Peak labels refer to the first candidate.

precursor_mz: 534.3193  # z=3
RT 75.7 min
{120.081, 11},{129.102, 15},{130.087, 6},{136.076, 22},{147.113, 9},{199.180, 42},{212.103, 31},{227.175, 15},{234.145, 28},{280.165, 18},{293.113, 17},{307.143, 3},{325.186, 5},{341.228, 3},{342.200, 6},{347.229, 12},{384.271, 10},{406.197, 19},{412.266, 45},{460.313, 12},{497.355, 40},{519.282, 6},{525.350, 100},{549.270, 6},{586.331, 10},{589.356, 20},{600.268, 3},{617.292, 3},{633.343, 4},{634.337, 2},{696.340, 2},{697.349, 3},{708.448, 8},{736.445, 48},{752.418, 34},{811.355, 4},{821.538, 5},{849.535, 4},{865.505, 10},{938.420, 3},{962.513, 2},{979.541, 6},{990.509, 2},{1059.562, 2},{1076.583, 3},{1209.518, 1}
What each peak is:
y1 +K 147.113
y2 +S 234.145
y3 +I 347.229
y4 +L 460.313
y5 +E 589.356
y6 +Y 752.418
y7 +I 865.505
y8 +N 979.541
b3 +RLA 341.228
b4 +A 412.266
b5 +L 525.350
b7 +PN 736.445
b8 +I 849.535
y1-H2O 129.102
y1-NH3 130.087
y8-NH3 962.513
y9-NH3 1059.562
a4 384.271
a5 497.355
a7 708.448
a8 821.538
internal-LI-CO 199.180
internal-PN 212.103
internal-LI 227.175
internal-YE 293.113
internal-LPN 325.186
internal-IYE 406.197
internal-IYEL 519.282
internal-PNIYE 617.292
Imm-Y 136.076
Matches:
1. RLAALPNIYELISK 0.99
PTMs: none; Theoretical neutral mass: 1599.9348 Da; Mass error: +0.8 ppm; Share of listed intensity explained: 88%; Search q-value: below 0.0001; Protein match: DNA replication licensing factor MCM5 (Mcm5, P49718); Position in protein: 324-337; Order taken from the database: R1-A3

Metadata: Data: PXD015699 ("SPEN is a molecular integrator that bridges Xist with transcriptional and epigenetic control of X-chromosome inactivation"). Source species: Mus musculus. Conditions of this sample: material: nuclear extract; extract: GFP-trap immunoprecipitate. The digestion used trypsin. The instrument was Q Exactive HF-X, and the fragmentation method was HCD.